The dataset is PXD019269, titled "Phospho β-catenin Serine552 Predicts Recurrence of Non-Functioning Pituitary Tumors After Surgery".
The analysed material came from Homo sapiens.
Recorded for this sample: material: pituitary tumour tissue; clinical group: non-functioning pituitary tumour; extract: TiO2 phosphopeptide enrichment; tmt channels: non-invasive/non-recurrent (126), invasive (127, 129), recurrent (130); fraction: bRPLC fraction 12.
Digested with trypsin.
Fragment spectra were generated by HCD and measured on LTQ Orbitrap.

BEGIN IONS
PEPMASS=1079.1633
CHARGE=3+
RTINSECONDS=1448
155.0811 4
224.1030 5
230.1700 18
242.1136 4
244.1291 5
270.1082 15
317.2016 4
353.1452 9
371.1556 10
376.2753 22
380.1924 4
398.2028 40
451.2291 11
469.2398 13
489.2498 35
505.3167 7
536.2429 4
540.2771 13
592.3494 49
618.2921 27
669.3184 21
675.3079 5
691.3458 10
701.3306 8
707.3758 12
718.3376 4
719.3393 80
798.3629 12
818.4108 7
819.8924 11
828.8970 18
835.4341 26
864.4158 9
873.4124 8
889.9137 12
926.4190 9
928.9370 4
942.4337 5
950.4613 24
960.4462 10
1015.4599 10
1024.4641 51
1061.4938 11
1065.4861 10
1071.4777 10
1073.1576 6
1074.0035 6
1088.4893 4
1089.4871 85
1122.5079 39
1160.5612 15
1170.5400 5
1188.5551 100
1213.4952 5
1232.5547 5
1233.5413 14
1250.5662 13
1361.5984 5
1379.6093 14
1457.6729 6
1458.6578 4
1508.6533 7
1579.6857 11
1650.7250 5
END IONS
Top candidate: SGDETPGSEVPGDK(tmt)AAEEQGDDQDSEK(tmt)
Est. probability: 99%
Lower-ranked matches: none close
Chemical formula: C125[13C]8H209N33[15N]2O58; Calculated monoisotopic mass: 3234.4690 Da; Error: -0.3 ppm; Share of listed intensity explained: 36%; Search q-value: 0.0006; Source protein: Heterogeneous nuclear ribonucleoprotein U-like protein 2 (HNRNPUL2, Q1KMD3); Residues: 161-187; Protein's organism: Homo sapiens; Measured neutral mass: 3234.468 Da; Residues whose order the peaks leave open: S1-K14
Annotation:
mz,ion
224.1030,int(PGS-H2O)
230.1700,intact tag
242.1136,int(PGS)
270.1082,int(PGD)
371.1556,int(PGSE)
376.2753,y1
505.3167,y2
592.3494,y3
707.3758,y4
818.4108,y5-NH3
819.8924,b15-H2O++
828.8970,b15++
835.4341,y5
864.4158,b16++
928.9370,b17++
950.4613,y6
1065.4861,y7
1073.1576,precursor-H2O+++
1122.5079,y8
1232.5547,y9-H2O
1233.5413,y9-NH3
1250.5662,y9
1361.5984,y10-H2O
1379.6093,y10
1508.6533,y11
1579.6857,y12
1650.7250,y13